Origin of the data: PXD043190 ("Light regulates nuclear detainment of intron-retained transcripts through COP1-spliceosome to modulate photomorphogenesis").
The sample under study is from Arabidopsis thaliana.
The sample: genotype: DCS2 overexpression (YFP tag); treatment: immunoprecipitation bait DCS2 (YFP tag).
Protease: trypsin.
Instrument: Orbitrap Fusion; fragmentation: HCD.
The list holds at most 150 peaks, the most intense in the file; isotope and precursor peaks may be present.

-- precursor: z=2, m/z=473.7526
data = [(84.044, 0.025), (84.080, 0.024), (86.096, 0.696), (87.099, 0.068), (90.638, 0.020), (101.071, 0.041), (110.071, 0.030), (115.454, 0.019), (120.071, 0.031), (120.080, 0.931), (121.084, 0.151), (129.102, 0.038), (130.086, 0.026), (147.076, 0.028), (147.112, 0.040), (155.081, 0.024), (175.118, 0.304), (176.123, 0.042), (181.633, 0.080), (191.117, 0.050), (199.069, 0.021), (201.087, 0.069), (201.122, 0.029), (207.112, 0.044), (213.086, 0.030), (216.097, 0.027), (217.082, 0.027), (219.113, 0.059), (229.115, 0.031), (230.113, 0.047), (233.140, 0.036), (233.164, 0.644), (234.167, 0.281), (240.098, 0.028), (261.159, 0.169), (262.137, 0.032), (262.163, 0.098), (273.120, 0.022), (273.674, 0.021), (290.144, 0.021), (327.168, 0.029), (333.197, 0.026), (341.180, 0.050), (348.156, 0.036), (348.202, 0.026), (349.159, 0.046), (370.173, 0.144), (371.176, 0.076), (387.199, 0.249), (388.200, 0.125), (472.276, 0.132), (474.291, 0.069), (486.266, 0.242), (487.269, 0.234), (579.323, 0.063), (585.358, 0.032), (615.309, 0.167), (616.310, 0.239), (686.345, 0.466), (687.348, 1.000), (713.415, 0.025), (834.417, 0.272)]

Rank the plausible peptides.
LFAEVPDR
Confidence: confident, 99%
Alternative assignments: n/a

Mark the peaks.
* 84.044 = imm. E-H2O
* 86.096 = imm. L/I
* 87.099 = imm. L/I 13C
* 120.080 = imm. F
* 121.084 = imm. F 13C
* 175.118 = y(1)
* 176.123 = y(1) 13C
* 191.117 = internal FA-CO
* 201.087 = internal AE
* 213.086 = internal PD
* 219.113 = internal FA
* 233.164 = a(2)
* 261.159 = b(2)
* 273.120 = y(2)-NH3
* 290.144 = y(2)
* 348.156 = internal FAE
* 370.173 = y(3)-NH3
* 371.176 = y(3)-NH3 13C
* 387.199 = y(3)
* 388.200 = y(3) 13C
* 486.266 = y(4)
* 615.309 = y(5)
* 686.345 = y(6)

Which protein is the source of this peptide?
Large ribosomal subunit protein bL17c (RPL17, Q9M385), residues 174 to 181; the same sequence is also encoded elsewhere (other genes: 1).

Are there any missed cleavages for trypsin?
Zero.

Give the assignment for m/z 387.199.
At m/z 387.199 the ion is y(3), which denotes the last 3 residues (PDR), charge 1+.

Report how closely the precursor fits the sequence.
Calculation gives m/z 473.7533, hence an error of -1.4 ppm.